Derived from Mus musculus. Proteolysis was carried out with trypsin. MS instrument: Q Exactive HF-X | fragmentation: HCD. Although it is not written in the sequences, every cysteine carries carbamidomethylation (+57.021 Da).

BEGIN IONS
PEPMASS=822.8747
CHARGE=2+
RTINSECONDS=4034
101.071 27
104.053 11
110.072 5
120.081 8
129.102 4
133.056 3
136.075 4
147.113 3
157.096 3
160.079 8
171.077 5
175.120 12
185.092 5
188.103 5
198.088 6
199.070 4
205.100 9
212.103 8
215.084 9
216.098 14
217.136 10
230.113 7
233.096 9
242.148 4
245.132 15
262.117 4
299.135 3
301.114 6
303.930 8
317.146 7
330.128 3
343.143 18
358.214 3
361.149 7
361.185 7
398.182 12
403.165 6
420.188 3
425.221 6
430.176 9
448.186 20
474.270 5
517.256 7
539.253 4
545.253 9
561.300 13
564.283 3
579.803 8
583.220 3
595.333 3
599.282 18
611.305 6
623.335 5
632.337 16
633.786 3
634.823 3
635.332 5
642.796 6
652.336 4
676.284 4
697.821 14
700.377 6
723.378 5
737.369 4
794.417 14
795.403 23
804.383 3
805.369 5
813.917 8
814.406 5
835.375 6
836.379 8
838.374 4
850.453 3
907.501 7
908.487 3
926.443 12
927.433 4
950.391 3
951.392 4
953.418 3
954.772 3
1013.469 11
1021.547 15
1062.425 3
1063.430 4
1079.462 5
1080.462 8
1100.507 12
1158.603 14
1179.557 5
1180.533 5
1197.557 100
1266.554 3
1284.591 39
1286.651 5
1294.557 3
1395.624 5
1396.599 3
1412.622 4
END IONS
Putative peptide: MTQSPSSMYASLGER [0.99]
Chemical formula: C67H109N19O25S2; Bonds covered: 12 of 14; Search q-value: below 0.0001; Precursor neutral mass: 1643.735 Da
Peak labels: 101.07 -> immonium Q; 104.05 -> immonium M; 136.08 -> immonium Y; 157.10 -> int(SP-CO); 175.12 -> y1; 185.09 -> int(SP); 188.10 -> int(QS-CO); 198.09 -> int(QS-H2O); 205.10 -> a2; 212.10 -> int(TQ-H2O); 215.08 -> b2-H2O; 216.10 -> int(QS); 230.11 -> int(TQ); 233.10 -> b2; 299.14 -> int(TQS-H2O); 317.15 -> int(TQS); 343.14 -> b3-H2O; 361.19 -> y3; 403.17 -> int(PSSM); 430.18 -> b4-H2O; 448.19 -> b4; 474.27 -> y4; 561.30 -> y5; 599.28 -> y11 2+; 632.34 -> y6; 633.79 -> y12-H2O 2+; 642.80 -> y12 2+; 697.82 -> y13-H2O 2+; 795.40 -> y7; 926.44 -> y8; 1013.47 -> y9; 1100.51 -> y10; 1179.56 -> y11-H2O; 1180.53 -> y11-NH3; 1197.56 -> y11; 1266.55 -> b12-H2O; 1284.59 -> y12; 1395.62 -> y13-NH3